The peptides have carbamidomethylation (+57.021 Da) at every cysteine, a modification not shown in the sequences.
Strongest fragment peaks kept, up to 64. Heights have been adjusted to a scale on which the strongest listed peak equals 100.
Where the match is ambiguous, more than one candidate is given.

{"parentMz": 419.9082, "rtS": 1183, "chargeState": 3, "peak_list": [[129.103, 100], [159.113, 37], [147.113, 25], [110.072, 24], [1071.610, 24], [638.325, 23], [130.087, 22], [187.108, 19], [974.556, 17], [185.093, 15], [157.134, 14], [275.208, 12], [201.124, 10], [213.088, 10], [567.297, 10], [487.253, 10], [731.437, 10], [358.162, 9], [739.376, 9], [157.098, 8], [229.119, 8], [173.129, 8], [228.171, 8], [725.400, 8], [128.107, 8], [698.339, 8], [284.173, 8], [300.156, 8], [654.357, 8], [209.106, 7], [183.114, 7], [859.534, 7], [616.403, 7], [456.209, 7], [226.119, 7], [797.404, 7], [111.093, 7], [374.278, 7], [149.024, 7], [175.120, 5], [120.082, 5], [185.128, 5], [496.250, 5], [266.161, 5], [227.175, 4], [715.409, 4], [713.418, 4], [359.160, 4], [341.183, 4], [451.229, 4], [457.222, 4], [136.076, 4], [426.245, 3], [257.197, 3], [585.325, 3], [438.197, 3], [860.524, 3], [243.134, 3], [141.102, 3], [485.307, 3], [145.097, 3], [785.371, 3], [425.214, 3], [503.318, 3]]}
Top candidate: VSPDKDLEVKK
Estimated probability: 99%
Modifications: none; Monoisotopic mass: 1256.6976 Da; Precursor mass error: +4.1 ppm; Matched intensity: 52%; Backbone bonds with an ion: 9 of 10; From protein: Major surface protein (FUT82_13720, A0AAE6IVI7); Location: 301-311; Measured neutral mass: 1256.703 Da; Residues the ladder does not order: V1-S2
Annotation: 129.103 y1-H2O | 130.087 y1-NH3 | 147.113 y1 | 159.113 a2 | 187.108 b2 | 257.197 y2-H2O | 275.208 y2 | 341.183 int(PDK) | 358.162 int(DLE) | 359.160 int(DKD) | 374.278 y3 | 456.209 int(PDKD) | 485.307 y4-H2O | 503.318 y4 | 616.403 y5 | 698.339 int(PDKDLE) | 713.418 y6-H2O | 731.437 y6 | 859.534 y7 | 974.556 y8 | 1071.610 y9
Likely co-fragmented peptide: VTAAASYR, 2+, precursor 419.73. Ions: 175.120 y1 | 201.124 b2 | 425.214 y3 | 496.250 y4 | 638.325 y6 | 739.376 y7

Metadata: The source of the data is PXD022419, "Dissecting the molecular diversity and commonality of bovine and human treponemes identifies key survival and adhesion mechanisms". Sample details: material: cell pellet. Peptides were generated by digestion with trypsin. Spectra were acquired on Q Exactive.